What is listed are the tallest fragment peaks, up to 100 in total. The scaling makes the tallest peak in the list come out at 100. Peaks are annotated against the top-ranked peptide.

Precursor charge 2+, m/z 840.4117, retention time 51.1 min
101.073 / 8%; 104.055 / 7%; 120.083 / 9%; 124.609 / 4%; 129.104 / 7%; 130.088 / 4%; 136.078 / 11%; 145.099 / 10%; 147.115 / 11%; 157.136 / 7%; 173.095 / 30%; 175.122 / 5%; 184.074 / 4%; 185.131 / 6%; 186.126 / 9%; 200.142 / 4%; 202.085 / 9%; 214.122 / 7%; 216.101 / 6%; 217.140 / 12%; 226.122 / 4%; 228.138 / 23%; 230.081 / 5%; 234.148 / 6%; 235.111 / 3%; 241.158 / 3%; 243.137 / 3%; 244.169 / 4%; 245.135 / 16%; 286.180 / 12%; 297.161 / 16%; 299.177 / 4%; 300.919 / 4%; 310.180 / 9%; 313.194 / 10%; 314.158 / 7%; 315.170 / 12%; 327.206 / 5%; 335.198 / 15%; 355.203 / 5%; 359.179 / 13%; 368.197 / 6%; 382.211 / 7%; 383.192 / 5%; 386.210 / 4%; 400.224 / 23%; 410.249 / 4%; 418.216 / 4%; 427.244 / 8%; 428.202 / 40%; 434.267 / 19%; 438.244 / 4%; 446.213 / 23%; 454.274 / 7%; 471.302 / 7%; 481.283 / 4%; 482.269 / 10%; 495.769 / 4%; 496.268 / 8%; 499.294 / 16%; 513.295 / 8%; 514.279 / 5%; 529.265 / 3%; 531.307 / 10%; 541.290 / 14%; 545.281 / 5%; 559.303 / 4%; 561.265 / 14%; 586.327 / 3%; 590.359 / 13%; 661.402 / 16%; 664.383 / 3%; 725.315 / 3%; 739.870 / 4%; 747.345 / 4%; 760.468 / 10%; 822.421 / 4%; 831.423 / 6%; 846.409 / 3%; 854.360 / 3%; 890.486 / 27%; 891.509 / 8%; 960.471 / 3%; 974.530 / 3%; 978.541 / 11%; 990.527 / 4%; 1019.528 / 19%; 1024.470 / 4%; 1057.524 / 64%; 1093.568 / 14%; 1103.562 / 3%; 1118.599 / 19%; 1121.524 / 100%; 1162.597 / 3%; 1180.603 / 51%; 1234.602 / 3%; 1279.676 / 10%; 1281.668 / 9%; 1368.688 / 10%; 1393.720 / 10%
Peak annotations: y1 175.12, y6 725.32, y7 854.36, y9 1024.47, y10 1121.52, y10(2+) 561.27, y11 1234.60, b2 245.14, b3 359.18, b4 446.21, b5 559.30, y9-CH4SO 960.47, y10-CH4SO 1057.52, y10-CH4SO(2+) 529.27, b4-H2O 428.20, b5-H2O 541.29, a2 217.14, a4 418.22, a5 531.31, internal LNS-H2O 297.16, internal LNS 315.17, internal SIPG 355.20, imm. M 104.06
Sequence: MLNSIPGLENASM[Oxidation]MR
Estimated confidence: 0.50
Runners-up: MLNSIPGLENASMM[Oxidation]R, probability 0.45
Protein's organism: Brochothrix thermosphacta
Probably mixed in: TALNVSDSMVAGVVTSK/2 at m/z 839.95, with y1 147.12, b2 173.10, y2 234.15, b3 286.18, y3 335.20, b4 400.22, y4 434.27, b5 499.29, b6 586.33, y6 590.36, y8 760.47, y9 891.51, y10 978.54, y11 1093.57, y12 1180.60, y13 1279.68, y14 1393.72

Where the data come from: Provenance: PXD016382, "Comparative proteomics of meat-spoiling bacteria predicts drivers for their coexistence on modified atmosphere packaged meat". Experimental condition: material: bacterial cells; medium: meat simulation medium; time: exponential growth phase. Enzyme used for proteolysis: trypsin. MS/MS on Q Exactive HF-X, fragmentation by HCD.